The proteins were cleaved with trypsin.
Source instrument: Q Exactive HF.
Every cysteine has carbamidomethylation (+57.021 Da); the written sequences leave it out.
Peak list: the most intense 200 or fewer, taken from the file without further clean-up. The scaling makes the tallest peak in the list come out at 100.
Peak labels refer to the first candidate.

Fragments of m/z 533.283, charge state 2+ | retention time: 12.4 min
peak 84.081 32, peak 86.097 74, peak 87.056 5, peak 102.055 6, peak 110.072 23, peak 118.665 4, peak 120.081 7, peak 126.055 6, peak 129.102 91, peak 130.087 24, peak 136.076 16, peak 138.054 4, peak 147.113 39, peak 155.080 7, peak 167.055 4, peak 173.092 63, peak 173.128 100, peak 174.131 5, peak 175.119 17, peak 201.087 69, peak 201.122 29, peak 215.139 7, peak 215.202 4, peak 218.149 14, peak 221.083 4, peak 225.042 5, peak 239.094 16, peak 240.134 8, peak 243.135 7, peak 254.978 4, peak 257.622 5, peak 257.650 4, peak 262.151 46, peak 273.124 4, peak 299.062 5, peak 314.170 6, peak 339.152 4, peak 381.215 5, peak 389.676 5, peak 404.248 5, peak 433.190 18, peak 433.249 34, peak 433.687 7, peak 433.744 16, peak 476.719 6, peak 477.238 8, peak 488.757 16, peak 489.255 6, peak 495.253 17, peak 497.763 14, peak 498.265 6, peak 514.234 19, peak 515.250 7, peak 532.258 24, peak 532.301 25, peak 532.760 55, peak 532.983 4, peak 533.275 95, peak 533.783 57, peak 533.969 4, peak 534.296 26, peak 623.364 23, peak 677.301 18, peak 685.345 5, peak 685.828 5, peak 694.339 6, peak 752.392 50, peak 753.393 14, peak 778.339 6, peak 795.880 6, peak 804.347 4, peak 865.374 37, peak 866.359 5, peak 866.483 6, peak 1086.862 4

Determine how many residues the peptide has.
Its length is 9 residues.

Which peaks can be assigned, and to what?
y1+ 147.113, y2+ 218.149, y3+ 381.215, y4+ 495.253, y6+ 752.392, y8++ 497.763, b2+ 201.087, b3+ 314.170, b6+ 685.345, y1-H2O+ 129.102, y1-NH3+ 130.087, y2-NH3+ 201.122, y8-H2O++ 488.757, a2+ 173.092, internal EI-CO 215.139, internal EI 243.135, K-NH3 immonium 84.081, L/I immonium 86.097, N immonium 87.056, E immonium 102.055, Y immonium 136.076, y8-H2O++ isotope 489.255, y8++ isotope 498.265, y6+ isotope 753.393

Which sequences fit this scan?
AEIEKNYAK (prob. 0.99)
Apparently also in the isolation window: SLSTYHDSR, charge 2, m/z 533.25; its peaks: y1+ 175.119, y2+ 262.151, y4+ 514.234, y5+ 677.301, b7+ 804.347, y7+ 865.374